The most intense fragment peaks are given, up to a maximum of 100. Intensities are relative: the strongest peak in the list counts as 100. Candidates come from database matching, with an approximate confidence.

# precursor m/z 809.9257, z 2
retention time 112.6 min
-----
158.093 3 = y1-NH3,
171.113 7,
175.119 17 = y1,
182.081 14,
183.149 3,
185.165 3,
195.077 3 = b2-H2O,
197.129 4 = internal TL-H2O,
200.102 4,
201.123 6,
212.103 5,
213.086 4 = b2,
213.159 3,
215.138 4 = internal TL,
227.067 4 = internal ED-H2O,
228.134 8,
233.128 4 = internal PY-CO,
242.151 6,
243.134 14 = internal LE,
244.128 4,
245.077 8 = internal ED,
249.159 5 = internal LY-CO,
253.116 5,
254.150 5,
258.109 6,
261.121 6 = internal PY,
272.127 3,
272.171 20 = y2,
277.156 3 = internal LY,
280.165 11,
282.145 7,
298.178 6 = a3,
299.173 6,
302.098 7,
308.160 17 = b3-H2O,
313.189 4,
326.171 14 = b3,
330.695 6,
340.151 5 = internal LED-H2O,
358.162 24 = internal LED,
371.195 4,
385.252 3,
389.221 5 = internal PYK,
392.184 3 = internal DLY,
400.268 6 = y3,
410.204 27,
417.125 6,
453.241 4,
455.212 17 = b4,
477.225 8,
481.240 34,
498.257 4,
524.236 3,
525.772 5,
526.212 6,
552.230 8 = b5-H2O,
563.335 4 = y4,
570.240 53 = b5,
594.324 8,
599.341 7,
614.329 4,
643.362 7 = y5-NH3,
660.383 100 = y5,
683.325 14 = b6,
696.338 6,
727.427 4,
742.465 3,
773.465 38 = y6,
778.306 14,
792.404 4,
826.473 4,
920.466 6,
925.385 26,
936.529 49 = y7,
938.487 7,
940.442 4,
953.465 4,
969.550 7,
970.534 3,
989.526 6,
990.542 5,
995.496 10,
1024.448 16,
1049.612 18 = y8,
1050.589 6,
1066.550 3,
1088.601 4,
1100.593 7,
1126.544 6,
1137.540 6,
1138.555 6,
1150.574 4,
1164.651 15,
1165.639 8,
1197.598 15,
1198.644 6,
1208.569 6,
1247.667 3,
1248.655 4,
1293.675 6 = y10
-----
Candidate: [Gln->pyro-Glu]-QTLEDLYLPYKPR, probability 0.99
Calculated monoisotopic mass: 1617.8403 Da
Cleavages seen: 11 of 12
Protein: RNA-binding transcription accessory protein (yhgF, Q1LP08)
Taxon: Cupriavidus metallidurans

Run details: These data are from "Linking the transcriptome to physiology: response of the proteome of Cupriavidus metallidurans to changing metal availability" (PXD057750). Sample from Cupriavidus metallidurans CH34. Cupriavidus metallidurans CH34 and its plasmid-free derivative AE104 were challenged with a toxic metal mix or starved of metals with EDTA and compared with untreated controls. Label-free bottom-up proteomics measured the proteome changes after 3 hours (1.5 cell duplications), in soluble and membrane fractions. Experimental condition: medium: Tris-buffered mineral salt medium with sodium gluconate. Enzyme: trypsin. Note that the data were acquired on Orbitrap Exploris 480 with HCD fragmentation.